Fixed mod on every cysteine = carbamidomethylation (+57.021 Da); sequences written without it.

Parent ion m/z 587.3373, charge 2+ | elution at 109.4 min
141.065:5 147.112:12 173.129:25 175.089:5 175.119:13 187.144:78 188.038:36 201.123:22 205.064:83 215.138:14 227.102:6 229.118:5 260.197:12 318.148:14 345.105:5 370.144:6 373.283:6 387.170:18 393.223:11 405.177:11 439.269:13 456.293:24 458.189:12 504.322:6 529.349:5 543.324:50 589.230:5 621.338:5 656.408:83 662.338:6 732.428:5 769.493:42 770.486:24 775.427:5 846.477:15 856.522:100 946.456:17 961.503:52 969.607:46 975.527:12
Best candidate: GM[+15.9949]ISILSPLAR - almost certain, 99%
Chemical formula: C51H92N14O15S; Error: +1.1 ppm; Explained intensity: 60%; Bonds covered: 7 of 10; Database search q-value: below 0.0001; From protein: Transcription elongation factor GreA (greA, Q6ML22); Location: 122-132; Residues the ladder does not order: G1-M2, P8-A10
Peak annotations:
141.065	b2-CH4SO
173.129	IS-CO internal
175.119	y1
201.123	IS internal
205.064	b2
318.148	b3
387.170	b4-H2O
405.177	b4
439.269	y4-NH3
456.293	y4
543.324	y5
656.408	y6
769.493	y7
856.522	y8
969.607	y9

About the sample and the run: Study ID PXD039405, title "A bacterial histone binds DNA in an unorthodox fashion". Sample details: organism: Bdellovibrio bacteriovorus; material: cells; extract: whole cell extract; method: Q Exactive, HCD, 120 min gradient. Digestion: trypsin. Spectra were acquired by HCD fragmentation.